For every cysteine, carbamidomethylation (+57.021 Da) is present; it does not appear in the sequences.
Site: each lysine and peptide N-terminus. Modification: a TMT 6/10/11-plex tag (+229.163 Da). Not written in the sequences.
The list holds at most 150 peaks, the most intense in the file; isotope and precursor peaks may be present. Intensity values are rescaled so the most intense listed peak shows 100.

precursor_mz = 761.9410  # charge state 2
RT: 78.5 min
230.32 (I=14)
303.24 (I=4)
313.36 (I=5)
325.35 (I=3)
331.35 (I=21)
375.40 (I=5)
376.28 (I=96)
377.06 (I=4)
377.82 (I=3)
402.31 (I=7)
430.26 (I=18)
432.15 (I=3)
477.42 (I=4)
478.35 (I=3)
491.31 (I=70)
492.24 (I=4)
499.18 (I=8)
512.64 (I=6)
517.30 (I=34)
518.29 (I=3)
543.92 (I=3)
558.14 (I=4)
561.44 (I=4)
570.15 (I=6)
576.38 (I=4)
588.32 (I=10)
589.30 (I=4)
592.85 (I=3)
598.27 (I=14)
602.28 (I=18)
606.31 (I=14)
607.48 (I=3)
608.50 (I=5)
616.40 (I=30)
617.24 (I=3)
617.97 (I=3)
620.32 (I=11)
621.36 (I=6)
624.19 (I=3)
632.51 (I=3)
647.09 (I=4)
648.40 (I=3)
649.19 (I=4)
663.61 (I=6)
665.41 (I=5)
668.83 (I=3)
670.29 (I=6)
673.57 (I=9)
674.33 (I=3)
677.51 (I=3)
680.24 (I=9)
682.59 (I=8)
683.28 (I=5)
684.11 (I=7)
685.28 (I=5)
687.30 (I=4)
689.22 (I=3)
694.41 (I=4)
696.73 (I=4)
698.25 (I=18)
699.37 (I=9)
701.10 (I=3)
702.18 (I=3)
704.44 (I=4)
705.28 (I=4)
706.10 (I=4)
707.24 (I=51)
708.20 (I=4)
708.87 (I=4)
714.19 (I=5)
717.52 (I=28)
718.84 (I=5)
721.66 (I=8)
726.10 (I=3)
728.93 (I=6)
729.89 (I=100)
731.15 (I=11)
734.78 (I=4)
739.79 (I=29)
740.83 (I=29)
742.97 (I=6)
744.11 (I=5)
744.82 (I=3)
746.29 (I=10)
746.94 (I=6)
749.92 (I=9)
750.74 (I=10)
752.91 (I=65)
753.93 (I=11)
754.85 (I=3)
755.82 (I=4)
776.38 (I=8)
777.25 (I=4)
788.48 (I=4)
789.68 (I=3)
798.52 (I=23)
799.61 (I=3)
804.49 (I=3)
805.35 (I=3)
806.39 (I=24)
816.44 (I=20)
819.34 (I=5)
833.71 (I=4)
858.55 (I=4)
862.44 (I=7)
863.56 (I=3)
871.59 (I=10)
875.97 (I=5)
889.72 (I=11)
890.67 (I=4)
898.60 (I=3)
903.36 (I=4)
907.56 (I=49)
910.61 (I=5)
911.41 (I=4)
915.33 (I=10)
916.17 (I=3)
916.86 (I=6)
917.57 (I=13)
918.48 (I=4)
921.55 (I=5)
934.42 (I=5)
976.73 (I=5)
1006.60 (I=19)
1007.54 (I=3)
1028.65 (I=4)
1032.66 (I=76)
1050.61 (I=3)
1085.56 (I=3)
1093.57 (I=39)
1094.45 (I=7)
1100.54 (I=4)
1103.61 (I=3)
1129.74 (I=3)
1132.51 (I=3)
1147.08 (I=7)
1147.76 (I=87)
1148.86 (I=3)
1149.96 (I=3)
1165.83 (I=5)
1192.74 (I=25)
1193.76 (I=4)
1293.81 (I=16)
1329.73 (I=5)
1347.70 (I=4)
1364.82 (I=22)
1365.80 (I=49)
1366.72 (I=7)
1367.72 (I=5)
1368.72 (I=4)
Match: TVSVTVTDDK, probability 0.99
Calculated monoisotopic mass: 1521.8656 Da
Precursor error: +1.2 ppm
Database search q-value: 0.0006
Protein: Uncharacterized protein (PAPYR_804, A0ABQ8UXD9)
Observed mass: 1521.867 Da
Ions assigned: y1 (376.28); b9 (1147.76); b8 (1032.66); y2 (491.31); parent-H2O²⁺ (752.91); y4 (707.24); y6 (907.56); y8 (1093.57); b3 (517.30); b4 (616.40); b5 (717.52); y9 (1192.74); y5 (806.39); b6-H2O (798.52); b1 (331.35); b6 (816.44); y7 (1006.60); b2 (430.26); y3 (606.31); b4-H2O (598.27); b7 (917.57); a4 or y3-H2O (588.32); b3-H2O (499.18); a2 (402.31); y8 M+1 (1094.45); a1 (303.24); y4 M+1 (708.20); b7 M+1 (918.48); y2 M+1 (492.24); y9 M+1 (1193.76); y7 M+1 (1007.54); b4 M+1 (617.24); b6-H2O M+1 (799.61); y3 M+1 (607.48); b3 M+1 (518.29); b9 M+1 (1148.86)

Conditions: Organism(s): Paratrimastix pyriformis. Sample conditions: material: cells; tmt channels: differential centrifugation subcellular fractions (LOPIT). The digesting enzyme was trypsin. Acquisition details: instrument Orbitrap Fusion, fragmentation CID. The fragment scans are low resolution (about ±0.5 m/z).